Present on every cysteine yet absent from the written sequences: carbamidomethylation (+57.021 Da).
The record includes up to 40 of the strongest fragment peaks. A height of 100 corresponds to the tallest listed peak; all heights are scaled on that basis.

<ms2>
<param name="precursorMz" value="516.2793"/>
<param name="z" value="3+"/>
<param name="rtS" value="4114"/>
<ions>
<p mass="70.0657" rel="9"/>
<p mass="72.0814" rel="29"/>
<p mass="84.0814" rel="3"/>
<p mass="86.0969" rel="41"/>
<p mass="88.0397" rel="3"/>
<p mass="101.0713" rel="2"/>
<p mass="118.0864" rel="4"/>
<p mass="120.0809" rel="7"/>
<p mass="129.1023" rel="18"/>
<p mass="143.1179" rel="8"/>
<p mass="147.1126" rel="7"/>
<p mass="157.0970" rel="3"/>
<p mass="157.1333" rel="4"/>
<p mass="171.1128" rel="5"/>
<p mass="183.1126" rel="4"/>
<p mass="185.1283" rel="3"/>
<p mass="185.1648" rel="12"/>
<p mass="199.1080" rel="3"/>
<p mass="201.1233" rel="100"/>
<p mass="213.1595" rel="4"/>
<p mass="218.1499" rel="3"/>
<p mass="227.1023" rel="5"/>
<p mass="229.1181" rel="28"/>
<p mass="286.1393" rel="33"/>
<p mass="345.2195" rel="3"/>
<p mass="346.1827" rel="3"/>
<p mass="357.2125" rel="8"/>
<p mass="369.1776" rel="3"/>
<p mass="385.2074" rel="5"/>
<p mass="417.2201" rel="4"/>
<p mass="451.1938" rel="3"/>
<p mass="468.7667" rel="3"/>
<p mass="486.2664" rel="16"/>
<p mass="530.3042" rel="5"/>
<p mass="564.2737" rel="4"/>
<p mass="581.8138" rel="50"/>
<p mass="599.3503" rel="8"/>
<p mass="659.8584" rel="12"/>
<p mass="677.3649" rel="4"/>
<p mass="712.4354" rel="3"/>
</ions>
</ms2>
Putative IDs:
1. DLGVPESHILPGNAK [almost certain, 99%]
Chemical formula: C68H111N19O22
Error: +0.6 ppm
Intensity explained: 88%
Bonds covered: 9 of 14
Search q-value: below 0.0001
Protein's organism: Cryptococcus neoformans
Observed mass: 1545.816 Da
Residues the ladder does not order: D1-L2, P5-E6, S7-H8, P11-N13
Explained peaks: 70.0657 immonium P, 72.0814 immonium V, 84.0814 immonium K-NH3, 86.0969 immonium L/I, 88.0397 a1, 129.1023 y1-H2O, 143.1179 LG-CO internal, 147.1126 y1, 157.0970 GV internal, 171.1128 LG internal, 199.1080 PE-CO internal, 201.1233 a2, 218.1499 y2, 227.1023 PE internal, 229.1181 b2, 286.1393 b3, 357.2125 a4, 385.2074 b4, 451.1938 PESH internal, 468.7667 y9 2+, 486.2664 y5, 564.2737 PESHI internal, 581.8138 y11 2+, 599.3503 y6, 659.8584 y13 2+, 677.3649 PESHIL internal, 712.4354 y7

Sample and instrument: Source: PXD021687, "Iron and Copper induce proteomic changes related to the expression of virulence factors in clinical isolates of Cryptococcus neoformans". Sample organism: Cryptococcus neoformans VNI. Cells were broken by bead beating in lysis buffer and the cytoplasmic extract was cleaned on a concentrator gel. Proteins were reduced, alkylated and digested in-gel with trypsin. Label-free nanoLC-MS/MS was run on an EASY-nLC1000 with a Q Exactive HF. The sample: strain: clinical isolate 2807 (VNI); material: cytoplasmic protein extract of yeast cells; medium: minimal medium. For digestion, trypsin was used. Spectrometer: Q Exactive HF.